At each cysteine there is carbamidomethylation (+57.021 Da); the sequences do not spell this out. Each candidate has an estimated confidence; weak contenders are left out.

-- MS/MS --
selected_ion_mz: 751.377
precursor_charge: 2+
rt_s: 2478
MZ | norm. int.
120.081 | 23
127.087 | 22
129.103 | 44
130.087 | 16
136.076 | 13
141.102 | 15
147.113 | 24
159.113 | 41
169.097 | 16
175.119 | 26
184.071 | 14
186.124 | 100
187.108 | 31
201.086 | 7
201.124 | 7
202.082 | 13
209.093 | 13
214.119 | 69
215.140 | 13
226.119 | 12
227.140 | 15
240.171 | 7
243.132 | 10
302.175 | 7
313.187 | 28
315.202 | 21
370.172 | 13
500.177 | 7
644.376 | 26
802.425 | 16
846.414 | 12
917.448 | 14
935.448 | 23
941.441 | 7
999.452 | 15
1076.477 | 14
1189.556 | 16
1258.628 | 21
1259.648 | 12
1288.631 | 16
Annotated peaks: y1-H2O = 129.103; y1-NH3 = 130.087; y1 = 147.113; a2 = 186.124; b2 = 214.119; b3 = 313.187; y9 = 1076.477; y10 = 1189.556; y11 = 1288.631
Peptide call: NVVLDEEEENAIK
ID confidence: high
Alternative assignments: -
Molecular formula: C63H104N16O26 | Calculated monoisotopic mass: 1500.7308 Da | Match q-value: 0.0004 | Taxon: Phaeodactylum tricornutum | Observed mass: 1500.739 Da

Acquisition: Organism of origin: Phaeodactylum tricornutum. Experimental condition: strain: Pt1 CCMP2561; material: cells; time: 7 days. The peptides come from proteins digested with trypsin. Fragmentation was carried out by HCD, with Q Exactive HF as the instrument.